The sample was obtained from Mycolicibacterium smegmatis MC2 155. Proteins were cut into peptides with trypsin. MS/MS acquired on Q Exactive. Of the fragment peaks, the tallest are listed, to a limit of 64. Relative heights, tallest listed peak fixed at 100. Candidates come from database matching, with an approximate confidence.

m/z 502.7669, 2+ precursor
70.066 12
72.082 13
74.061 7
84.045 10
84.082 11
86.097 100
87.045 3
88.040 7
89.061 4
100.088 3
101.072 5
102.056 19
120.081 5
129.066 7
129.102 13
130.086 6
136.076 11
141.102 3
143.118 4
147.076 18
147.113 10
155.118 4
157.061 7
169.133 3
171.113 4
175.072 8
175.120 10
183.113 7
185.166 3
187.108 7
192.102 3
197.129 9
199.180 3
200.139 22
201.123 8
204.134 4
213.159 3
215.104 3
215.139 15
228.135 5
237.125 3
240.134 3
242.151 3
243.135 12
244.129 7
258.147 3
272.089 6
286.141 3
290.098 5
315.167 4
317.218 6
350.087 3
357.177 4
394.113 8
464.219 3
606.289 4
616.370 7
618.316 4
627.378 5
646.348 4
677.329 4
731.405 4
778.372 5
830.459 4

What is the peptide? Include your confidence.
- SSDVDALGLK 98%

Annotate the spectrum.
86.10 -> L/I immonium | 147.08 -> a2 | 72.08 -> V immonium | 129.10 -> y1-H2O | 84.08 -> K-NH3 immonium | 147.11 -> y1 | 175.07 -> b2 | 157.06 -> b2-H2O | 88.04 -> D immonium | 616.37 -> y6 | 272.09 -> b3-H2O | 130.09 -> y1-NH3 | 317.22 -> y3 | 290.10 -> b3 | 830.46 -> y8 | 357.18 -> internal DALG | 242.15 -> internal ALG | 286.14 -> internal VDA

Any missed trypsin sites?
No, none.

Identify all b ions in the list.
b2 and b3.